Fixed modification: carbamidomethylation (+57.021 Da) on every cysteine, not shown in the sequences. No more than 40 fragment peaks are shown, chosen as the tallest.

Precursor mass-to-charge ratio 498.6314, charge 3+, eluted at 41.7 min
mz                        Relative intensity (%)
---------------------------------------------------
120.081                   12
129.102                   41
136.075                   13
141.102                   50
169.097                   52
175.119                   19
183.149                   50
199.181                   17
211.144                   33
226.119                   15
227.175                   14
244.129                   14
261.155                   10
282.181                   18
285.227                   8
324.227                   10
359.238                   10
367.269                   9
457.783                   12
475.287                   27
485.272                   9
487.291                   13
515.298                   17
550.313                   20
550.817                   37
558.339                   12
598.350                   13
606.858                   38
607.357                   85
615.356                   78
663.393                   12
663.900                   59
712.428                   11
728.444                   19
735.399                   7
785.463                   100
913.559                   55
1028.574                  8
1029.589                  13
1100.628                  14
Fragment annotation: 175.119 is y1 +R, 359.238 is y3 +AL, 487.291 is y4 +Q, 558.339 is y5 +A, 615.356 is y6 +G, 728.444 is y7 +L, 785.463 is y8 +G, 913.559 is y9 +K, 1028.574 is y10 +D, 550.313 is y11²⁺ +A, 606.858 is y12²⁺ +L, 663.393 is y13²⁺ +L, 169.097 is b2 +AP, 282.181 is b3 +L, 598.350 is y12-NH3²⁺, 141.102 is a2, 183.149 is internal-PL-CO, 199.181 is internal-LL-CO, 211.144 is internal-PL, 227.175 is internal-LL, 244.129 is internal-DK, 324.227 is internal-PLL
Leading candidate: APLLADKGLGAQALR (99%)
Mods: none
Elemental formula: C66H116N20O19
Explained intensity: 62%
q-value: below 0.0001
Species: Sordaria macrospora
Stretches of unproven order: A1-P2, A13-L14

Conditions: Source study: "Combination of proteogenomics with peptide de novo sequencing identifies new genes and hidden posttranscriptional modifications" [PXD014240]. Organism(s): Sordaria macrospora. The sample: strain: R19027 (wild type); genotype: wild type; genome: PRJNA391581; material: mycelium; time: 7 days; medium: BMM liquid medium; method: trypsin digestion, pH 8. The enzyme used for digestion was trypsin.